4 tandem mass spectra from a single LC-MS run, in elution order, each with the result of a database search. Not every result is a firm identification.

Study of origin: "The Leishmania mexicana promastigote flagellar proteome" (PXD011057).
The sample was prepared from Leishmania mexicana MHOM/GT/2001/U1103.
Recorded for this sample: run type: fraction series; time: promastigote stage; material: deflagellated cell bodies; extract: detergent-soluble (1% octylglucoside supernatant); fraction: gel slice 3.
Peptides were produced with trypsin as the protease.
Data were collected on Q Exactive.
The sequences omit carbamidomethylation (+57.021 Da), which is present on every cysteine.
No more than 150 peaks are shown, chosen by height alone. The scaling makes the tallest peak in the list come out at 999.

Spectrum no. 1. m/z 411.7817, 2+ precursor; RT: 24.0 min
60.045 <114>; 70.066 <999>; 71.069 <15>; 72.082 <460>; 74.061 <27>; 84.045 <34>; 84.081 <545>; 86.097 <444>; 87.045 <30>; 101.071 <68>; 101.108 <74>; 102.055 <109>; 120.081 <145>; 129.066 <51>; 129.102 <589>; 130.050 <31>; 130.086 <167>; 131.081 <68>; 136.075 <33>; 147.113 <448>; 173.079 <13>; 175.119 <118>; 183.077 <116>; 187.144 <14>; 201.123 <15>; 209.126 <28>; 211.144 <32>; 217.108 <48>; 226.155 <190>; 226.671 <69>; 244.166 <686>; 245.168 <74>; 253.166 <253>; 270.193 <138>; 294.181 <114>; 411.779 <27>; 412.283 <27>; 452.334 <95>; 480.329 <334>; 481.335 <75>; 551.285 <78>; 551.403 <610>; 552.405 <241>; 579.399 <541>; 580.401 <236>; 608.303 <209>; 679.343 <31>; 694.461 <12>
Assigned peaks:
147.113,y1
244.166,y2
270.193,b2
480.329,b4
579.399,b5
129.102,y1-H2O
130.086,y1-NH3
226.155,y2-H2O
253.166,b2-NH3
452.334,a4
551.403,a5
411.779,precursor++
211.144,int. PL
70.066,imm(P)
72.082,imm(V)
84.081,imm(K-NH3)
86.097,imm(L/I)
101.108,imm(K)
71.069,imm(P) iso1
245.168,y2 iso1
412.283,precursor++ iso1
481.335,b4 iso1
552.405,a5 iso1
580.401,b5 iso1
Hits:
1. LRPLVPK 65%
Observed mass: 821.549 Da

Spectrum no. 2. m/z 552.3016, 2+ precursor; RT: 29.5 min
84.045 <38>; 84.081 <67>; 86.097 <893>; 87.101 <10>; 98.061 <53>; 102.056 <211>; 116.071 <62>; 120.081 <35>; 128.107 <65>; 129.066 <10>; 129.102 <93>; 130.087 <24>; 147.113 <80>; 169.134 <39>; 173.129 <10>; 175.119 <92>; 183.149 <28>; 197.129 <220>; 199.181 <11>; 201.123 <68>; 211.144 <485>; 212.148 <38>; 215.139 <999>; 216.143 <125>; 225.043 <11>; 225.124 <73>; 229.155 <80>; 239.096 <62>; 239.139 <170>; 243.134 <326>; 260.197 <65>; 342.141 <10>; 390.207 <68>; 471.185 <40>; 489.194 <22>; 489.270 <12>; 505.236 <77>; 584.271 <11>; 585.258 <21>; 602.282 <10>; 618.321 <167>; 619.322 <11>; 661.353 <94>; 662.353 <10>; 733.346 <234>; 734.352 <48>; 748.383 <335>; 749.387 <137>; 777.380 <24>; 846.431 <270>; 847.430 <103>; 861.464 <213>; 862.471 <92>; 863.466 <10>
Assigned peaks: none made
Hits: unassigned
Observed mass: 1102.589 Da

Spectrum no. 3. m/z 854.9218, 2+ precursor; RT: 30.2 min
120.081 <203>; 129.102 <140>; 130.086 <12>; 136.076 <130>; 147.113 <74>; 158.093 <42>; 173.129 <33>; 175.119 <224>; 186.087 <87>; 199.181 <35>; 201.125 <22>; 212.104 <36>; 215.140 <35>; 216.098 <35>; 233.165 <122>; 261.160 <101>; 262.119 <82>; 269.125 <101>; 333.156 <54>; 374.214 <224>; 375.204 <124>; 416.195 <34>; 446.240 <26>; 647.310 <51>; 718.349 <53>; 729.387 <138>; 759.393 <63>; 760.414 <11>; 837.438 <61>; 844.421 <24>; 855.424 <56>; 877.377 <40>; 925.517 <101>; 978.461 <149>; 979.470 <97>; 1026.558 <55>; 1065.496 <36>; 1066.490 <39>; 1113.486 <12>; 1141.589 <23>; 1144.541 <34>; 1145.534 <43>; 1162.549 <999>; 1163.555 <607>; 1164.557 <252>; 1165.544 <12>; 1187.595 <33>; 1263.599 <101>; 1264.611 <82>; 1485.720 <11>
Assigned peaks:
175.119,y1
374.214,y4
647.310,y7
718.349,y8
978.461,y10
1065.496,y11
1162.549,y12
1263.599,y13
261.160,b2
375.204,b3
446.240,b4
158.093,y1-NH3
1144.541,y12-H2O
233.165,a2
186.087,int. NA
262.119,int. FN
333.156,int. FNA
120.081,imm(F)
136.076,imm(Y)
979.470,y10 iso1
1066.490,y11 iso1
1163.555,y12 iso1
1164.557,y12 iso2
1264.611,y13 iso1
Hits:
1. LFNATPSPYAASDAGAR 99%
Chemical formula: C75H113N21O25; Theoretical neutral mass: 1707.8216 Da; Share of listed intensity explained: 76%; Protein's organism: Leishmania mexicana; Observed mass: 1707.829 Da

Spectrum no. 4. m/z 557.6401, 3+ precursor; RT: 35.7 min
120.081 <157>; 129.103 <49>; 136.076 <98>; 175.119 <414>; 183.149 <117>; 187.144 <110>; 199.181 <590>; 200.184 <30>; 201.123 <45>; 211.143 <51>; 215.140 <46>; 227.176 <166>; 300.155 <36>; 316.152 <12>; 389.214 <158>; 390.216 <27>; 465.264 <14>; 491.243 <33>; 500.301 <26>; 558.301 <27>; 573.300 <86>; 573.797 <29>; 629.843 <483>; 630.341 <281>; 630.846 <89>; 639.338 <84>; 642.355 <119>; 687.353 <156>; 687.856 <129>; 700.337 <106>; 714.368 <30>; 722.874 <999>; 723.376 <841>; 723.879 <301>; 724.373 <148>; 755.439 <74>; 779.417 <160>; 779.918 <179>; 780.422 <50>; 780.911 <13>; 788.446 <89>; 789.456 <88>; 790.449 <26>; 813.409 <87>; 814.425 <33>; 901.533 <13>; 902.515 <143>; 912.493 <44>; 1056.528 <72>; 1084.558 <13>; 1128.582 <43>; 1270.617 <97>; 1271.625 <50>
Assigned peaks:
175.119,y1
389.214,y3
465.264,y8++
573.300,y10++
629.843,y11++
687.353,y12++
722.874,y13++
779.417,y14++
227.176,b2
700.337,y6-NH3
912.493,y8-NH3
714.368,y13-NH3++
199.181,a2
201.123,int. LS
300.155,int. IAD
316.152,int. DLS
200.184,a2 iso1
390.216,y3 iso1
573.797,y10++ iso1
630.341,y11++ iso1
630.846,y11++ iso2
687.856,y12++ iso1
723.376,y13++ iso1
723.879,y13++ iso2
779.918,y14++ iso1
780.422,y14++ iso2
Hits:
1. IIADLSEVIGRDVDR 99%
Chemical formula: C71H123N21O25; Theoretical neutral mass: 1669.8999 Da; Share of listed intensity explained: 74%; Protein's organism: Leishmania mexicana; Observed mass: 1669.898 Da